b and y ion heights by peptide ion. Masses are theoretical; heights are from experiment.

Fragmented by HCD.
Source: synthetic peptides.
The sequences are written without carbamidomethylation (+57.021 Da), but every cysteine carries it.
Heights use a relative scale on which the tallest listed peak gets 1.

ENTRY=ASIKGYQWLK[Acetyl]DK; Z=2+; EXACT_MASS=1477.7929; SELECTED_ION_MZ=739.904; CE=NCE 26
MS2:
147.113 0.090 (y1)
159.076 0.020 (b2)
262.140 0.180 (y2)
400.255 0.030 (b4)
432.245 0.230 (y3)
457.277 0.050 (b5)
545.329 0.120 (y4)
604.327 0.480 (y9^2)
620.340 0.080 (b6)
660.869 0.240 (y10^2)
666.851 0.020 (b11^2)
704.385 0.130 (y11^2)
731.409 0.390 (y5)
748.399 0.060 (b7)
859.467 0.130 (y6)
934.478 0.070 (b8)
1022.531 0.160 (y7)
1047.562 0.120 (b9)
1079.552 1.000 (y8)
1207.647 0.210 (y9)
1217.668 0.110 (b10)
1332.695 0.110 (b11)

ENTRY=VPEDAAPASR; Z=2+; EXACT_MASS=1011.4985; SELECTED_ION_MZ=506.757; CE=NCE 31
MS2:
175.119 0.030 (y1)
197.128 0.070 (b2)
326.171 0.030 (b3)
430.241 0.180 (y4)
441.198 0.020 (b4)
457.222 1.000 (y9^2)
501.278 0.090 (y5)
512.235 0.020 (b5)
572.315 0.110 (y6)
583.272 0.010 (b6)
687.342 0.240 (y7)
816.385 0.240 (y8)
913.437 0.070 (y9)

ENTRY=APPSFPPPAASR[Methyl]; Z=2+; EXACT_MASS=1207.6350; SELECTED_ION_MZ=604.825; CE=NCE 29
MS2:
169.097 0.270 (b2)
189.135 0.020 (y1)
266.150 0.040 (b3)
353.182 0.050 (b4)
355.203 0.100 (y7^2)
472.253 0.110 (y9^2)
500.250 0.190 (b5)
515.294 0.010 (y5)
520.780 0.070 (y10^2)
569.306 0.660 (y11^2)
612.346 0.090 (y6)
709.399 1.000 (y7)
856.468 0.100 (y8)
943.500 0.100 (y9)
1040.552 0.760 (y10)